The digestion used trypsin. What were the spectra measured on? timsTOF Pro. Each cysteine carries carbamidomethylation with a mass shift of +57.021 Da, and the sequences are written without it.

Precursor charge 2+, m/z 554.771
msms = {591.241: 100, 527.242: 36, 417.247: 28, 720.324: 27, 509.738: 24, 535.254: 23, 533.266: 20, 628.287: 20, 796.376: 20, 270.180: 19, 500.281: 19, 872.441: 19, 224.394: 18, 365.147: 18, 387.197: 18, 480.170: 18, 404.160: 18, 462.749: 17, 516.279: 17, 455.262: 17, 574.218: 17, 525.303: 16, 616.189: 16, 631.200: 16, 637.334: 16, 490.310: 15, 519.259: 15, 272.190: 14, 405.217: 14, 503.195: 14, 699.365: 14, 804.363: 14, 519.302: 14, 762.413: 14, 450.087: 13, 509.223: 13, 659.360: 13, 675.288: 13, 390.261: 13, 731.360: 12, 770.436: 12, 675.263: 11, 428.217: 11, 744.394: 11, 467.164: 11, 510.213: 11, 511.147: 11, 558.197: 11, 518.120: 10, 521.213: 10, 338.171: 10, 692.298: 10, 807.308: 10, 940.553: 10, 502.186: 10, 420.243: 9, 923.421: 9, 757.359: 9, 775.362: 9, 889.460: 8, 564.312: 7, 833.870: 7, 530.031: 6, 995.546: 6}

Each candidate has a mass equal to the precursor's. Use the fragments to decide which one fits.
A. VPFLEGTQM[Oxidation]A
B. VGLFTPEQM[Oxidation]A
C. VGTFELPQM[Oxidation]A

Option B: VGLFTPEQM[Oxidation]A. Count the b and y ions that match: 3 for A, 6 for B and 4 for C.

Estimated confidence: 0.99
Peaks accounted for: [(365.147, "y3"), (591.241, "y5"), (270.180, "b3"), (417.247, "b4"), (744.394, "b7"), (872.441, "b8"), (527.242, "y5-CH4SO"), (574.218, "y5-NH3"), (628.287, "y6-CH4SO"), (675.263, "y6-NH3"), (775.362, "y7-CH4SO"), (500.281, "b5-H2O")]